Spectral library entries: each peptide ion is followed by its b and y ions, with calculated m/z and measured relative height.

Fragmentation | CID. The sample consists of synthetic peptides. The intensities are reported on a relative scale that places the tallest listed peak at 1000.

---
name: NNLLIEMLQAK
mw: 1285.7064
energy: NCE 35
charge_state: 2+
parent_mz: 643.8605
msms:
  218.150: 70  # y2
  229.093: 186  # b2
  342.177: 582  # b3
  346.208: 233  # y3
  455.261: 395  # b4
  459.293: 209  # y4
  529.818: 884  # y9²⁺
  568.345: 349  # b5
  586.839: 70  # y10²⁺
  590.333: 233  # y5
  697.388: 116  # b6
  719.376: 674  # y6
  828.428: 163  # b7
  832.460: 1000  # y7
  941.512: 209  # b8
  945.544: 744  # y8
  1058.628: 233  # y9
  1069.571: 116  # b9
  1140.608: 70  # b10

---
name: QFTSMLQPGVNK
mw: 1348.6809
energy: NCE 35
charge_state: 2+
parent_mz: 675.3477
msms:
  261.156: 87  # y2
  276.134: 43  # b2
  360.224: 43  # y3
  377.182: 22  # b3
  417.246: 43  # y4
  443.744: 22  # y8²⁺
  487.260: 43  # y9²⁺
  514.298: 1000  # y5
  537.784: 87  # y10²⁺
  595.254: 65  # b5
  611.318: 109  # y11²⁺
  642.357: 370  # y6
  708.339: 87  # b6
  755.441: 239  # y7
  836.397: 239  # b7
  886.482: 65  # y8
  933.450: 22  # b8
  973.514: 109  # y9
  1074.561: 174  # y10
  1089.540: 109  # b10
  1203.583: 43  # b11
  1221.630: 43  # y11

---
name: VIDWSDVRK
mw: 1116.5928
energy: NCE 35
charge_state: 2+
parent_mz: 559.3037
msms:
  213.160: 160  # b2
  303.214: 50  # y2
  328.187: 270  # b3
  395.714: 350  # y6²⁺
  402.282: 440  # y3
  453.227: 820  # y7²⁺
  486.251: 170  # b8²⁺
  509.769: 440  # y8²⁺
  514.266: 90  # b4
  517.309: 170  # y4
  601.298: 20  # b5
  604.341: 490  # y5
  716.325: 110  # b6
  790.421: 480  # y6
  815.393: 20  # b7
  905.448: 1000  # y7
  971.495: 100  # b8
  1018.532: 20  # y8

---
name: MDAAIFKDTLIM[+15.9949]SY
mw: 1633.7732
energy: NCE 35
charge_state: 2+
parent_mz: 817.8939
msms:
  269.113: 40  # y2
  318.112: 20  # b3
  389.149: 10  # b4
  416.149: 360  # y3
  502.233: 100  # b5
  529.233: 190  # y4
  553.781: 30  # b10²⁺
  567.281: 10  # y9²⁺
  610.323: 50  # b11²⁺
  642.317: 120  # y5
  649.301: 150  # b6
  659.342: 10  # y11²⁺
  683.841: 240  # b12²⁺
  694.860: 20  # y12²⁺
  727.357: 470  # b13²⁺
  743.364: 90  # y6
  752.374: 50  # y13²⁺
  777.396: 100  # b7
  858.391: 60  # y7
  892.423: 70  # b8
  986.486: 230  # y8
  993.471: 200  # b9
  1106.555: 470  # b10
  1133.555: 290  # y9
  1219.639: 1000  # b11
  1366.675: 160  # b12

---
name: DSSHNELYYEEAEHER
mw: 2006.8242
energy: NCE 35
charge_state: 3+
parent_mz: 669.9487
msms:
  221.114: 79  # y3²⁺
  285.635: 16  # y4²⁺
  304.162: 222  # y2
  321.154: 143  # y5²⁺
  385.675: 143  # y6²⁺
  392.167: 64  # b7²⁺
  427.157: 127  # b4
  441.220: 683  # y3
  450.196: 111  # y7²⁺
  473.699: 111  # b8²⁺
  531.728: 524  # y8²⁺
  541.200: 222  # b5
  555.230: 159  # b9²⁺
  570.263: 635  # y4
  613.260: 333  # y9²⁺
  619.752: 286  # b10²⁺
  641.300: 809  # y5
  684.273: 48  # b11²⁺
  719.792: 32  # b12²⁺
  734.323: 191  # y11²⁺
  770.343: 873  # y6
  783.327: 635  # b7
  784.313: 270  # b13²⁺
  791.344: 873  # y12²⁺
  852.842: 206  # b14²⁺
  859.874: 524  # y13²⁺
  899.385: 698  # y7
  903.390: 397  # y14²⁺
  917.364: 317  # b15²⁺
  946.390: 1000  # b8
  1062.449: 397  # y8
  1109.453: 222  # b9
  1225.512: 79  # y9
  1238.496: 127  # b10
  1367.539: 48  # b11
  1438.576: 16  # b12
  1567.618: 32  # b13

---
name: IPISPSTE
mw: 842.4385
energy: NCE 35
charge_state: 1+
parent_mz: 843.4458
msms:
  249.108: 50  # y2
  324.228: 20  # b3
  336.140: 30  # y3
  411.260: 300  # b4
  433.193: 1000  # y4
  508.313: 30  # b5
  520.225: 750  # y5
  595.345: 130  # b6
  633.309: 30  # y6
  696.393: 140  # b7
  730.362: 660  # y7

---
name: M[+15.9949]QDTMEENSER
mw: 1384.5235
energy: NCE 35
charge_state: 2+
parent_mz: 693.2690
msms:
  276.101: 230  # b2
  304.162: 60  # y2
  382.164: 10  # y6²⁺
  391.128: 430  # b3
  447.685: 10  # y7²⁺
  492.176: 210  # b4
  505.237: 400  # y4
  555.722: 20  # y9²⁺
  619.751: 40  # y10²⁺
  623.216: 140  # b5
  634.279: 590  # y5
  752.259: 180  # b6
  763.322: 820  # y6
  881.302: 140  # b7
  894.362: 720  # y7
  995.344: 760  # b8
  1082.376: 40  # b9
  1110.437: 1000  # y9
  1211.419: 60  # b10
  1238.495: 50  # y10

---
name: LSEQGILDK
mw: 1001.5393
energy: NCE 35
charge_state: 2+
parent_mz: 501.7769
msms:
  147.113: 30  # y1
  201.123: 270  # b2
  244.658: 10  # y4²⁺
  262.140: 230  # y2
  330.166: 40  # b3
  375.224: 440  # y3
  401.719: 130  # y7²⁺
  445.235: 70  # y8²⁺
  458.225: 160  # b4
  488.308: 70  # y4
  515.246: 30  # b5
  545.329: 500  # y5
  628.330: 170  # b6
  673.388: 360  # y6
  741.414: 130  # b7
  802.430: 1000  # y7
  856.441: 140  # b8
  889.463: 480  # y8

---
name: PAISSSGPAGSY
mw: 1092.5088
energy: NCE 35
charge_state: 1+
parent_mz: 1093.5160
msms:
  456.245: 37  # b5
  494.225: 378  # y5
  543.277: 98  # b6
  551.246: 878  # y6
  600.299: 317  # b7
  638.278: 646  # y7
  697.352: 24  # b8
  725.310: 451  # y8
  768.389: 598  # b9
  812.342: 792  # y9
  825.410: 415  # b10
  912.442: 1000  # b11
  925.426: 573  # y10
  996.463: 85  # y11